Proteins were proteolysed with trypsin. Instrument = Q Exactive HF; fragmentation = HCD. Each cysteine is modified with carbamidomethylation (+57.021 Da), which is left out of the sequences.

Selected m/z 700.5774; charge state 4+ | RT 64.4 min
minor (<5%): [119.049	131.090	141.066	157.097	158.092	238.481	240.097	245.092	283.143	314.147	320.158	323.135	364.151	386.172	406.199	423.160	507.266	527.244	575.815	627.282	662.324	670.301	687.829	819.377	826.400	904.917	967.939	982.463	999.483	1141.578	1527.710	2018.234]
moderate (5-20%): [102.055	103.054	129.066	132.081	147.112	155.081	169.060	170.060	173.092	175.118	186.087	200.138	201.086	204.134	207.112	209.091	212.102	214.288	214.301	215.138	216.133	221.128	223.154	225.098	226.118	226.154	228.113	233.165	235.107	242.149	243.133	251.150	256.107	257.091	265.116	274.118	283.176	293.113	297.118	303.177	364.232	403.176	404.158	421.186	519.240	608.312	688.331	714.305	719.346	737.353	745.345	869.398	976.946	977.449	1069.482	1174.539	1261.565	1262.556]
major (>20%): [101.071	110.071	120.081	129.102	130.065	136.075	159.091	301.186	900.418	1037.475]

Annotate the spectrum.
[(101.07, "imm(Q)"), (102.06, "imm(E)"), (110.07, "imm(H)"), (120.08, "imm(F)"), (136.08, "imm(Y)"), (155.08, "internal-AT-H2O"), (158.09, "y1-NH3"), (159.09, "imm(W)"), (173.09, "internal-AT"), (175.12, "y1"), (186.09, "internal-QG"), (207.11, "internal-SF-CO"), (225.10, "internal-SH"), (235.11, "internal-SF"), (242.15, "internal-LQ"), (256.11, "b2-H2O"), (265.12, "internal-YE-CO"), (274.12, "b2"), (293.11, "internal-YE"), (314.15, "internal-QGQ"), (320.16, "internal-ATF"), (364.15, "internal-TFD"), (403.18, "b3-H2O"), (421.19, "b3"), (507.27, "y4"), (519.24, "y8²⁺"), (608.31, "y5"), (662.32, "b5"), (687.83, "y11²⁺"), (688.33, "y11²⁺ iso1"), (719.35, "b6"), (737.35, "y6"), (745.35, "y12²⁺"), (869.40, "y14²⁺"), (900.42, "y7"), (904.92, "y15²⁺"), (967.94, "y17-H2O²⁺"), (976.95, "y17²⁺"), (977.45, "y17²⁺ iso1"), (1037.48, "y8"), (1069.48, "y19²⁺"), (1174.54, "y9"), (1261.57, "y10")]

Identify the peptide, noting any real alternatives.
WSFLQGQGSATFDLSHHYETFQGR (confidence 0.99)

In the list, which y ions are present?
y1, y4, y5, y6, y7, y8, y9, y10, y11, y12, y14, y15, y17 and y19.

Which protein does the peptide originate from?
Keratin, type II cytoskeletal 80 (Krt80, Q0VBK2), residues 115 to 138.

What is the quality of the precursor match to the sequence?
Computed m/z 700.5782, giving -1.2 ppm error.